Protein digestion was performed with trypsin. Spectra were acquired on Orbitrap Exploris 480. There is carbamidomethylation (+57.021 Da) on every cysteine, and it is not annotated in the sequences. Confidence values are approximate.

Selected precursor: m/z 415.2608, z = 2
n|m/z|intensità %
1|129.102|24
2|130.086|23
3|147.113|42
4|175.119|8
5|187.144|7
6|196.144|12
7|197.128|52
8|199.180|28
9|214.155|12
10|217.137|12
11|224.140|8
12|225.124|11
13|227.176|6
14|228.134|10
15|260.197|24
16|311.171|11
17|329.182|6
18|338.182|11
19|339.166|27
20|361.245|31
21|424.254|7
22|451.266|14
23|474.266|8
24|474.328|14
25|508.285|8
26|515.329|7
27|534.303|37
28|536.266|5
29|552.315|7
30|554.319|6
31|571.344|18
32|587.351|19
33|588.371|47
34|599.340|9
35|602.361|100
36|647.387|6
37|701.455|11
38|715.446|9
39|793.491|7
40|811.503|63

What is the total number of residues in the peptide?
Length: 7 residues.

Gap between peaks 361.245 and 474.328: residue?
A difference of 113.083 is observed; it matches leucine or isoleucine (L/I), residue mass 113.084.

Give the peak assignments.
147.11 y1 +K | 260.20 y2 +L | 361.25 y3 +T | 474.33 y4 +L | 588.37 y5 +N | 701.46 y6 +L | 129.10 y1-H2O | 130.09 y1-NH3 | 571.34 y5-NH3 | 224.14 b2-H2O | 225.12 b2-NH3 | 338.18 b3-H2O | 339.17 b3-NH3 | 451.27 b4-H2O | 552.32 b5-H2O | 214.16 a2 | 311.17 internal-NLT-H2O | 329.18 internal-NLT

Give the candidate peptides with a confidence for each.
QLNLTLK
Reliability: 99%
Lower-ranked matches: none found

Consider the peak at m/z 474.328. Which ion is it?
The annotation at m/z 474.328 is y4, which stands for the last 4 residues (LTLK), charge 1+.

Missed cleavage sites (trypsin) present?
No, none.